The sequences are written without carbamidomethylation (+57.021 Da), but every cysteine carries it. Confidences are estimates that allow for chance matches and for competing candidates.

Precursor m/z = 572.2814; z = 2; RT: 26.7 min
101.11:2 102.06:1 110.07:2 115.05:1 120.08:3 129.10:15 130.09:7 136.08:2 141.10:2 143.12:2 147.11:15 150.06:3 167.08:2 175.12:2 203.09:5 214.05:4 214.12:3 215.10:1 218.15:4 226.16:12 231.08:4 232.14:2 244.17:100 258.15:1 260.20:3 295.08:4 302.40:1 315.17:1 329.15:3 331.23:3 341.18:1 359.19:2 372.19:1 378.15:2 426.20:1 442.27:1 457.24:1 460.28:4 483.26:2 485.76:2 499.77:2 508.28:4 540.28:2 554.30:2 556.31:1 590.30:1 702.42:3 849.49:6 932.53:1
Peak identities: y1 = 147.11; y1-H2O = 129.10; y1-NH3 = 130.09; y6 = 849.49; b2-CH4SO = 231.08; y4 = 460.28; b2 = 295.08; y5 = 702.42; y3 = 331.23; F immonium = 120.08; y2 = 260.20; prec-CH4SO(2+) = 540.28; b3-CH4SO = 378.15; K immonium = 101.11; y4-H2O = 442.27; E immonium = 102.06; y7-CH4SO = 932.53
Top hit: M[Oxidation]M[Oxidation]FK[GG]EALK (high, 99%)
Chemical formula: C49H82N12O15S2; Precursor mass error: +1.6 ppm; Cleavages seen: 6 of 7; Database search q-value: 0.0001; Protein match: Leucine--tRNA ligase, cytoplasmic (LARS1, Q9P2J5); Taxon: Homo sapiens; Measured neutral mass: 1142.548 Da; Order not fixed by the main ion series: none

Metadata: Taxon: Homo sapiens. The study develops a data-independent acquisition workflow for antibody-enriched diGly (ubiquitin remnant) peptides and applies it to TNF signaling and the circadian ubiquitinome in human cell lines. Conditions of this sample: strain: U2OS; material: cells; treatment: MG132 (proteasome inhibitor); dose: 10 µM; time: 4 h; medium: DMEM with 10% fetal bovine serum; extract: diGly (K-ε-GG) antibody enrichment; fraction: pool P2. Digestion was done with trypsin. The mass spectrometer used was Q Exactive, with HCD as the fragmentation method.